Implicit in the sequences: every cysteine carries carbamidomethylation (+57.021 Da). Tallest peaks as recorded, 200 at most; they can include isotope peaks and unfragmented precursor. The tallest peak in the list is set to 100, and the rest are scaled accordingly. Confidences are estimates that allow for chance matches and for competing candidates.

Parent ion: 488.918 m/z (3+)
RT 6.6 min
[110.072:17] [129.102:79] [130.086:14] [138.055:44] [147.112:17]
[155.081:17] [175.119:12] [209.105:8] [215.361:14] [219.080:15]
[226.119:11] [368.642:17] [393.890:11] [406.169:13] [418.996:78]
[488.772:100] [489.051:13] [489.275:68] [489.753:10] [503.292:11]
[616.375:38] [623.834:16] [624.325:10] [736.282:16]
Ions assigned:
147.112,y1 +K
503.292,y4 +NNK
616.375,y5 +I
623.834,y11++
219.080,b2 +AM(ox)
736.282,b7
368.642,b7++
129.102,y1-H2O
130.086,y1-NH3
155.081,b2-CH4SO
226.119,b3-CH4SO
110.072,Imm-H
Possible sequences: {"AM(ox)AHGDHIINNKK": "90%"}
Elemental formula: C61H101N21O19S
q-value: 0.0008
Protein match: RRM domain-containing protein (100120768, A0A7M7LRB5)
Organism: Nasonia vitripennis
Residues the ladder does not order: A1-M2, A3-H7, N10-K12

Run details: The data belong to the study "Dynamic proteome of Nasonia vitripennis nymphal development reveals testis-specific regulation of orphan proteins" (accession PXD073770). Taxonomy: Nasonia vitripennis. The sample was digested using trypsin. Spectrometer: Q Exactive HF.